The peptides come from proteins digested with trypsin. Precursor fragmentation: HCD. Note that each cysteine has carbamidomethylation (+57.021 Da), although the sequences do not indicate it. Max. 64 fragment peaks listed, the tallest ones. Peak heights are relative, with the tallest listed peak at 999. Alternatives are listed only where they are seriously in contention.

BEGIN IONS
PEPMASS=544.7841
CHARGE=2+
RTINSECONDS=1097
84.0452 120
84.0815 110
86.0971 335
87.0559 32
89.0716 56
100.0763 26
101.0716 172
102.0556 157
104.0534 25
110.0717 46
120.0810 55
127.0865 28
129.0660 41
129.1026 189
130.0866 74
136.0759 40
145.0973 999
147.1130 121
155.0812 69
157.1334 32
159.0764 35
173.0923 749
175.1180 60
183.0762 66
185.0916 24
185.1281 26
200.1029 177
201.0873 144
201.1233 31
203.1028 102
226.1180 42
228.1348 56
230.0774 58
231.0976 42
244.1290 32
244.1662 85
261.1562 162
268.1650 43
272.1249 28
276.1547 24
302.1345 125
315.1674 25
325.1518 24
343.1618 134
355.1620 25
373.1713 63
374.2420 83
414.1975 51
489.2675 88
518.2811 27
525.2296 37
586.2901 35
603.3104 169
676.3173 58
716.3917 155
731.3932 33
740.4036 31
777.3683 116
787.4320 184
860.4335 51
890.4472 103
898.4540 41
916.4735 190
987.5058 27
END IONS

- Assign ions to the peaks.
  147.1130 [y1], 261.1562 [y2], 374.2420 [y3], 489.2675 [y4], 603.3104 [y5], 716.3917 [y6], 787.4320 [y7], 916.4735 [y8], 987.5058 [y9], 173.0923 [b2], 302.1345 [b3], 373.1713 [b4], 129.1026 [y1-H2O], 130.0866 [y1-NH3], 244.1290 [y2-NH3], 155.0812 [b2-H2O], 355.1620 [b4-H2O], 145.0973 [a2], 157.1334 [int. AI-CO], 183.0762 [int. AE-H2O], 185.1281 [int. AI], 201.0873 [int. AE], 228.1348 [int. IN], 230.0774 [int. ND], 272.1249 [int. AEA], 343.1618 [int. IND], 414.1975 [int. AIND], 84.0452 [imm. E-H2O], 84.0815 [imm. K-NH3], 86.0971 [imm. L/I], 87.0559 [imm. N], 102.0556 [imm. E]

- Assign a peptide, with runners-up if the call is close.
    TAEAINDLNK (near certain, 99%)

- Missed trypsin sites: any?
  Count: 0.

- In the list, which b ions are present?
  b2, b3 and b4.

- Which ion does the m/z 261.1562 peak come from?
  m/z 261.1562 is assigned as y2, that is, the last 2 residues (NK), charge 1+.